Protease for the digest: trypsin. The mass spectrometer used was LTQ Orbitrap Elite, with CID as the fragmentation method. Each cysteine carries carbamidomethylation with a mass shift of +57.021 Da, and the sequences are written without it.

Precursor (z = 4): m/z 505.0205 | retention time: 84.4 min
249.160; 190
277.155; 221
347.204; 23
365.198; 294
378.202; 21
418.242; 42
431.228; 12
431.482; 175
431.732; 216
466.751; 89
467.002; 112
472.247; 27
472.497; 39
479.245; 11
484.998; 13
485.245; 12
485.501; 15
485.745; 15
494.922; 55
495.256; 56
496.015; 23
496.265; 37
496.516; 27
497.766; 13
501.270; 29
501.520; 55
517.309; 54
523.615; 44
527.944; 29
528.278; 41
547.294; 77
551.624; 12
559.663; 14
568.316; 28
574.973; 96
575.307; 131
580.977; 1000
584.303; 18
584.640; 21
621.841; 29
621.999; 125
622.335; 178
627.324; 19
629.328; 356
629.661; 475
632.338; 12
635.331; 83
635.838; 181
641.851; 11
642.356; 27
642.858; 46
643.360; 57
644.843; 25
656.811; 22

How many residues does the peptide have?
Number of residues: 18.

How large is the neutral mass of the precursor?
Using (m/z − 1.00728) × 4, the mass is 2016.053 Da.

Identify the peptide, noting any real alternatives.
LYTASQAFLRHPDVAATR
How sure: near certain, 99%

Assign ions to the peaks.
| m/z | ion |
|---|---|
| 580.977 | y_16+++ |
| 365.198 | y_7++ |
| 277.155 | b_2+ |
| 249.160 | a_2+ |
| 635.838 | b_11-H2O++ |
| 635.331 | y_17+++ |
| 547.294 | y_15+++ |
| 517.309 | y_5+ |
| 523.615 | y_14+++ |
| 418.242 | y_4+ |
| 568.316 | y_10++ |
| 644.843 | b_11++ |
| 347.204 | y_3+ |
| 378.202 | b_3+ |
| 431.228 | b_4-H2O+ |
| 632.338 | y_6+ |
| 641.851 | y_11++ |

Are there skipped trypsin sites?
1, after R10.

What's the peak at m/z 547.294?
m/z 547.294 represents y_15+++, namely the last 15 residues (ASQAFLRHPDVAATR), charge 3+.

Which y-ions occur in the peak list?
y3, y4, y5, y6, y7, y10, y11, y14, y15, y16 and y17.